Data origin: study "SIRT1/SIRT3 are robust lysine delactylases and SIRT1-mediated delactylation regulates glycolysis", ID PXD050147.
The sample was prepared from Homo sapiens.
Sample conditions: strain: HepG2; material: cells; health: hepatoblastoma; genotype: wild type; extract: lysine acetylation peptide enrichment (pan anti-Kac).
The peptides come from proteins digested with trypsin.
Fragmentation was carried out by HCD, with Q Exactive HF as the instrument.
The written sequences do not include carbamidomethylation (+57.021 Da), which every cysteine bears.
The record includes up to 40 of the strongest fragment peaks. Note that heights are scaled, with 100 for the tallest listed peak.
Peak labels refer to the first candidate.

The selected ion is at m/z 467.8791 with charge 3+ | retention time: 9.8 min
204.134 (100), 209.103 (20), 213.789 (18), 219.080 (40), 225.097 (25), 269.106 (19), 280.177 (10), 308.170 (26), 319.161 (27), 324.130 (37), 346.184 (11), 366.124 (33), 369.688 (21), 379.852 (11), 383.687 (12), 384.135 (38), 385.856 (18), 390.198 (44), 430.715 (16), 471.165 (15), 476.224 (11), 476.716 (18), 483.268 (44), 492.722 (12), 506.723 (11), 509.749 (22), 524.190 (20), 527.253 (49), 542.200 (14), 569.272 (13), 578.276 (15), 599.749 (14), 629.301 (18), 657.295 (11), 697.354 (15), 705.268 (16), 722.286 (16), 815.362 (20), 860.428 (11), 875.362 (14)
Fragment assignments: y2 = 204.134 | y3 = 319.161 | y4 = 390.198 | y5 = 527.253 | y6 = 697.354 | y7 = 860.428 | y7^2+ = 430.715 | y9^2+ = 509.749 | y10^2+ = 578.276 | y10^3+ = 385.856 | b3 = 384.135 | b4 = 471.165 | b5 = 542.200 | b6 = 705.268 | b7 = 875.362 | b8^2+ = 506.723 | b10^2+ = 599.749 | y10-H2O^2+ = 569.272 | b3-H2O = 366.124 | b5-H2O = 524.190 | a2 = 219.080 | int(HA) = 209.103 | int(HS) = 225.097 | int(MH) = 269.106 | int(K[Acetyl]H-CO) = 280.177 | int(K[Acetyl]H) = 308.170 | int(HAD) = 324.130
Proposed peptide: DMHSAYK[Acetyl]HADGK
Confidence: very strong, 99%
Mods: acetylation on K7
Molecular formula: C59H88N18O20S
Calculated monoisotopic mass: 1400.6143 Da
Mass error: +0.8 ppm
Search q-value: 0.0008
Species: Homo sapiens
Order not shown by the fragments: D1-M2, G11-K12